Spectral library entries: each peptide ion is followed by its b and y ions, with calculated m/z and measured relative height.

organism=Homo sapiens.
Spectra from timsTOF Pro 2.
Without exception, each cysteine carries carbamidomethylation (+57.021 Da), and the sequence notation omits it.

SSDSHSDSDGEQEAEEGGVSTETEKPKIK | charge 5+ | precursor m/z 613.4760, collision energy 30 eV
485.34	57	y4
537.31	63	y9(2+)
552.69	100	b11(2+)
580.83	96	y10(2+)
601.22	70	b6
613.44	48	y5
616.72	83	b12(2+)
630.36	81	y11(2+)
658.87	81	y12(2+)
681.24	91	b13(2+)
687.39	70	y13(2+)
716.25	61	b7
742.48	43	y6
751.91	82	y14(2+)
781.28	63	b15(2+)
803.28	16	b8
816.43	91	y15(2+)
843.53	61	y7
851.95	78	y16(2+)
916.47	100	y17(2+)
918.31	39	b9
975.33	34	b10
1073.62	45	y9
1104.37	48	b11
1160.65	39	y10

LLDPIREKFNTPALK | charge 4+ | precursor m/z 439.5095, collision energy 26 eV
428.29	93	y4
529.33	100	y5
643.38	40	y6
658.89	78	y11(2+)
707.41	70	y12(2+)
748.42	74	b13(2+)
764.93	99	y13(2+)
790.45	61	y7

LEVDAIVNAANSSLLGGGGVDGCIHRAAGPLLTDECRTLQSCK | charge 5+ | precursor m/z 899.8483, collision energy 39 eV
243.13	100	b2
528.27	51	b5
641.35	47	b6
854.46	32	b8
996.54	49	b10
1052.50	48	y8
1110.58	15	b11
1163.59	29	y20(2+)

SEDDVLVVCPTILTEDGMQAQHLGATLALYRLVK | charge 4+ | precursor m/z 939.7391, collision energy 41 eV
332.11	76	b3
447.14	57	b4
546.20	100	b5
659.29	27	b6
727.95	40	y13(2+)
758.36	34	b7
827.49	43	y15(2+)
857.43	24	b8
891.52	18	y16(2+)
985.55	37	y18(2+)
1017.46	40	b9
1043.07	50	y19(2+)
1076.68	29	y9
1107.59	46	y20(2+)
1158.11	46	y21(2+)
1214.65	55	y22(2+)
1370.25	38	y25(2+)
1450.26	75	y26(2+)
1454.88	26	y13

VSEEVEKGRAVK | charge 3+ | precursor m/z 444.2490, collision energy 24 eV
394.24	36	y7(2+)
443.78	50	y8(2+)
508.30	53	y9(2+)
530.34	55	y5
543.28	25	b10(2+)
572.82	35	y10(2+)
592.82	50	b11(2+)
616.34	100	y11(2+)
658.44	42	y6
787.48	42	y7
886.55	32	y8
1015.59	12	y9
1085.56	17	b10

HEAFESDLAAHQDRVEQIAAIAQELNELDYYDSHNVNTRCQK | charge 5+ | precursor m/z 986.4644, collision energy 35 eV
679.82	92	y11(2+)
842.88	100	y13(2+)
982.45	60	b17(2+)
1000.44	57	b9
1021.46	69	y16(2+)
1078.48	72	y17(2+)
1199.54	38	y19(2+)
1263.57	69	y20(2+)
1391.15	55	y23(2+)

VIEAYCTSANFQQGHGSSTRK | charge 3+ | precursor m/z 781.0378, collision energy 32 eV
342.20	65	b3
413.24	70	b4
576.30	61	b5
709.35	83	y13(2+)
736.33	61	b6
752.87	65	y14(2+)
803.39	18	y15(2+)
837.38	58	b7
883.41	54	y16(2+)
964.94	74	y17(2+)
1000.46	57	y18(2+)
1064.98	100	y19(2+)
1232.61	41	y11

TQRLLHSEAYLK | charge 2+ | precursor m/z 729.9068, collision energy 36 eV
423.26	46	y3
499.30	29	b4
612.38	58	b5
623.34	36	y5
710.37	100	y6
836.47	30	b7
965.52	52	b8
1199.62	66	b10

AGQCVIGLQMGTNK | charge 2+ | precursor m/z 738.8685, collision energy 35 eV
362.20	64	y3
516.22	39	b5
550.27	100	y5
629.31	50	b6
678.32	45	y6
686.33	54	b7
791.41	57	y7
799.41	34	b8
848.43	95	y8
927.47	41	b9
961.51	5	y9
1060.58	55	y10
1115.53	39	b11
1216.58	40	b12
1220.61	26	y11